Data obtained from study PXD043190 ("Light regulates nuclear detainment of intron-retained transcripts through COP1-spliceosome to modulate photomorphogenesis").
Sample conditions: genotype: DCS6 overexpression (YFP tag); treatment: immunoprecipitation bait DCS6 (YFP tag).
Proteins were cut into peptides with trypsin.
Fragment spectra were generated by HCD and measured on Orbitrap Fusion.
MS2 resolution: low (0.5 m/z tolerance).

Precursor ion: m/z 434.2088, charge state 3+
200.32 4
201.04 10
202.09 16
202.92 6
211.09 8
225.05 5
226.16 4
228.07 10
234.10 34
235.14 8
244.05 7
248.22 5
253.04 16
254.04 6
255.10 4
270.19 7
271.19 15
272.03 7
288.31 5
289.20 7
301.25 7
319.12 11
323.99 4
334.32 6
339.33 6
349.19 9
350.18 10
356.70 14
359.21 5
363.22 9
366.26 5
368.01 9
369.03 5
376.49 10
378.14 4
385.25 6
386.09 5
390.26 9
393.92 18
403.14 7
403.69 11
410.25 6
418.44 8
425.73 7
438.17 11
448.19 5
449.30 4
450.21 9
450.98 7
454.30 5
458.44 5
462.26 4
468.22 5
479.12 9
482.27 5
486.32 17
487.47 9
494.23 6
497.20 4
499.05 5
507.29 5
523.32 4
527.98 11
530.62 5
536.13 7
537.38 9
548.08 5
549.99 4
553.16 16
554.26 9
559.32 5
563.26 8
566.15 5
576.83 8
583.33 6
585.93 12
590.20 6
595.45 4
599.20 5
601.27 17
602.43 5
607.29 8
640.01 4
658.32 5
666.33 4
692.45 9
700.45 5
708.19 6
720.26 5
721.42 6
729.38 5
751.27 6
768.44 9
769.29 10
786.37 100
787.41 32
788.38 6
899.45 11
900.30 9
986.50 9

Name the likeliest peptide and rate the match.
INSSIGQDHDSK (confident, 99%)

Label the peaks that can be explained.
y2 at 234.10 | y3 at 349.19 | y4 at 486.32 | y5 at 601.27 | y6 at 729.38 | y7 at 786.37 | y7^2 at 393.92 | y8 at 899.45 | y8^2 at 450.21 | y9 at 986.50 | y10^2 at 537.38 | b2 at 228.07 | b7 at 700.45 | y7-NH3 at 769.29 | b2-NH3 at 211.09 | y5 M+1 at 602.43 | y7 M+1 at 787.41

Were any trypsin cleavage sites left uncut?
None present.

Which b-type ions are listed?
b2 and b7.

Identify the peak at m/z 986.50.
The ion y9 gives the peak at m/z 986.50; it corresponds to the last 9 residues (SIGQDHDSK), charge 1+.

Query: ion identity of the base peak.
What appears at m/z 786.37 is y7, namely the last 7 residues (GQDHDSK), charge 1+.